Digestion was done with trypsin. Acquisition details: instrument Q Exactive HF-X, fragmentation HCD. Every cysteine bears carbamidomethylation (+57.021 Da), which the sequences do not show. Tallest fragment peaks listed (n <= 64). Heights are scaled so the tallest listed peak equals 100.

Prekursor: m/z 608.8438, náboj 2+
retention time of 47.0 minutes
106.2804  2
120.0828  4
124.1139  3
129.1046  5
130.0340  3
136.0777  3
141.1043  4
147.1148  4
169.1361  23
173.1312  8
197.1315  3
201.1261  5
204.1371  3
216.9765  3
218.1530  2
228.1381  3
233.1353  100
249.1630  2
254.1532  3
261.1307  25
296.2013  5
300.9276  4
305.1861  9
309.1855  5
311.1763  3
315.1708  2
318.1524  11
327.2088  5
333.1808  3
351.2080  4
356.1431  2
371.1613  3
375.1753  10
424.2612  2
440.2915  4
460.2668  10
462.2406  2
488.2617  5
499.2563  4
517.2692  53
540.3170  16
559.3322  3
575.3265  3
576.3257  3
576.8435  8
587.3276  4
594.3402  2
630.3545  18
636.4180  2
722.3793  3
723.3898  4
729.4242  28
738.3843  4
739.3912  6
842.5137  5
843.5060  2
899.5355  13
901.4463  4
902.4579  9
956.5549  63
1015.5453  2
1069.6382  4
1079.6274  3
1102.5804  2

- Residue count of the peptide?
  The peptide has 12 residues.

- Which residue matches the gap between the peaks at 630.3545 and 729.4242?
  The gap comes to 99.0697. The residue that fits is valine (V), residue mass 99.0684.

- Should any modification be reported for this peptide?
  Yes, this peptide has oxidation on M1.

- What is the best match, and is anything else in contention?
  M(ox)IGGIVLPDSAK
Estimated probability: 99%

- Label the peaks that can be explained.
  y(1)-H2O = 129.1046, y(1) = 147.1148, b(2)-CH4SO = 197.1315, y(2)-NH3 = 201.1261, y(2) = 218.1530, int. IGG = 228.1381, a(2) = 233.1353, b(3)-CH4SO = 254.1532, b(2) = 261.1307, y(3) = 305.1861, b(4)-CH4SO = 311.1763, b(3) = 318.1524, int. GGIV = 327.2088, int. PDSA = 371.1613, b(4) = 375.1753, b(5)-CH4SO = 424.2612, a(5) = 460.2668, b(5) = 488.2617, y(5)-H2O = 499.2563, y(5) = 517.2692, a(6) = 559.3322, precursor-CH4SO 2+ = 576.8435, b(6) = 587.3276, y(6) = 630.3545, b(7)-CH4SO = 636.4180, y(7) = 729.4242, y(8) = 842.5137, y(9) = 899.5355, y(10) = 956.5549, y(11) = 1069.6382

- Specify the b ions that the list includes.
  b2, b3, b4, b5 and b6.

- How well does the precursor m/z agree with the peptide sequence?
  m/z calculated: 608.8339. Resulting error: +16.2 ppm.